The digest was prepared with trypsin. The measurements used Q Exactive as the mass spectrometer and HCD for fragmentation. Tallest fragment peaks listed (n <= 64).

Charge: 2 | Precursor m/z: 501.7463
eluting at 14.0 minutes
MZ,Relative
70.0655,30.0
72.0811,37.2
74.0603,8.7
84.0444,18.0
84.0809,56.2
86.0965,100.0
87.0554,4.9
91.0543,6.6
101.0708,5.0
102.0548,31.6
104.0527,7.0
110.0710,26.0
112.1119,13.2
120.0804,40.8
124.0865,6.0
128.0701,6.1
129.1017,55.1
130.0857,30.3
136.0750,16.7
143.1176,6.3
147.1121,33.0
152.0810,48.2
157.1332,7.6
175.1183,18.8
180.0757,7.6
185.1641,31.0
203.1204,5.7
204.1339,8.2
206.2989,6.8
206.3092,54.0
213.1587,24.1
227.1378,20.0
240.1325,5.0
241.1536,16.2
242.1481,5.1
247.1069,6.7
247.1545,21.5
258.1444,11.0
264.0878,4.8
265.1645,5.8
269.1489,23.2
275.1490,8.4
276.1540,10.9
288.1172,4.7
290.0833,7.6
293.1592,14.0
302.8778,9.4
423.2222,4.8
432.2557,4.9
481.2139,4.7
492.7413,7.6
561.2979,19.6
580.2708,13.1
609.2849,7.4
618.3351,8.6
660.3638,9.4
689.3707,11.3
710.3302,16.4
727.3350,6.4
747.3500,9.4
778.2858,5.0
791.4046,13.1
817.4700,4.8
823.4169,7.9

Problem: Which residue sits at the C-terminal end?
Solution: Lysine [K].

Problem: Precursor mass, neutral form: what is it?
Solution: Applying (m/z − 1.00728) × 2 yields 1001.478 Da.

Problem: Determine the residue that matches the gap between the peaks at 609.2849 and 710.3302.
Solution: The residue mass of threonine (T) is 101.0477, which matches the gap of 101.0453.

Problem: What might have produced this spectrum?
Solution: [Acetyl]-HLTGEFEK
Confidence: 85%
Lower-ranked matches: another sequence or form, 15%

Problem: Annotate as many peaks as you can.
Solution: 74.0603: immonium T | 84.0444: immonium E-H2O | 84.0809: immonium K-NH3 | 86.0965: immonium L/I | 102.0548: immonium E | 110.0710: immonium H | 120.0804: immonium F | 129.1017: y1-H2O | 130.0857: y1-NH3 | 147.1121: y1 | 152.0810: a1 | 180.0757: b1 | 258.1444: y2-H2O | 265.1645: a2 | 275.1490: b2-H2O | 276.1540: y2 | 288.1172: int TGE | 293.1592: b2 | 423.2222: y3 | 492.7413: precursor-H2O++ | 580.2708: b5 | 609.2849: y5 | 710.3302: y6 | 727.3350: b6 | 823.4169: y7

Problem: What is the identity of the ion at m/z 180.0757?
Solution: The ion b1 gives the peak at m/z 180.0757; it corresponds to the first residue (H), charge 1+.

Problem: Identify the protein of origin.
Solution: GTP-binding nuclear protein Ran, testis-specific isoform (Rasl2-9, Q61820), residues 30 to 37; the same sequence is also encoded elsewhere (other genes: 2).